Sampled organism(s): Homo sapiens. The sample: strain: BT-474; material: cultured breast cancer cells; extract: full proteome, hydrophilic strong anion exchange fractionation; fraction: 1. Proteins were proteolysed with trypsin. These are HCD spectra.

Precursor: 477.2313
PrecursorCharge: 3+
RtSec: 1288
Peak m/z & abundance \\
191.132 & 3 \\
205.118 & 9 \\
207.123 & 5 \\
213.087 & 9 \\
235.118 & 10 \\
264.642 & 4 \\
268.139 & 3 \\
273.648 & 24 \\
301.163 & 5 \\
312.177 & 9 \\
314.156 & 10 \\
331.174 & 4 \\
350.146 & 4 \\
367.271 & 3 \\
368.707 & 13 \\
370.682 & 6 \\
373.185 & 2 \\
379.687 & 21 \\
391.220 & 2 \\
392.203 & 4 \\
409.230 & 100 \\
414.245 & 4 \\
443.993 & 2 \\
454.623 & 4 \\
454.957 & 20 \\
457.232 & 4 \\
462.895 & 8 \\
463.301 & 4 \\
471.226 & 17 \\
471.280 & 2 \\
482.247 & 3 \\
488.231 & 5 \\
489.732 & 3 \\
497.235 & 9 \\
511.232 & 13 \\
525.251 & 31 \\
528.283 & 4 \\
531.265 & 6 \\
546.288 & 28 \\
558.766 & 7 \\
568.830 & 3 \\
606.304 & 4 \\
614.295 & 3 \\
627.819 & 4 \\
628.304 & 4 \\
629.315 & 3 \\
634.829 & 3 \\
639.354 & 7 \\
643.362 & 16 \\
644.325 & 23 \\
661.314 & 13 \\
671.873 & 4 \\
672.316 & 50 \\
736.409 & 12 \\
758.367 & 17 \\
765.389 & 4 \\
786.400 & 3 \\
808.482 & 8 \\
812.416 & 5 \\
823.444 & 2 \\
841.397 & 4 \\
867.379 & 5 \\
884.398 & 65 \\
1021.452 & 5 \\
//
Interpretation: [Carbamyl]-GGRPGGFPDHPHR
Match confidence: 0.99
Lower-ranked matches: none found
PTMs: carbamylation on the N-terminus | Formula: C61H88N24O17 | Calculated mass: 1428.6759 Da | Matched intensity: 72% | From protein: Pirin (PIR, O00625) | Location: 47-59 | Order not shown by the fragments: G1-R3, P4-G6, H12-R13
Matched peaks: {"205.118": "y3++", "207.123": "internal-HP-CO", "213.087": "internal-PD", "235.118": "internal-HP", "273.648": "y4++", "312.177": "y2+", "314.156": "b3+", "350.146": "internal-PDH", "370.682": "y6-H2O++", "379.687": "y6++", "391.220": "y3-H2O+", "392.203": "y3-NH3+", "409.230": "y3+", "471.226": "prec-H2O+++", "511.232": "b10++", "525.251": "b6+", "546.288": "y4+", "558.766": "y10++", "627.819": "y11-H2O++", "628.304": "y11-NH3++", "644.325": "a7+", "661.314": "y5+", "672.316": "b7+", "758.367": "y6+", "867.379": "b9-NH3+", "884.398": "b9+", "1021.452": "b10+"}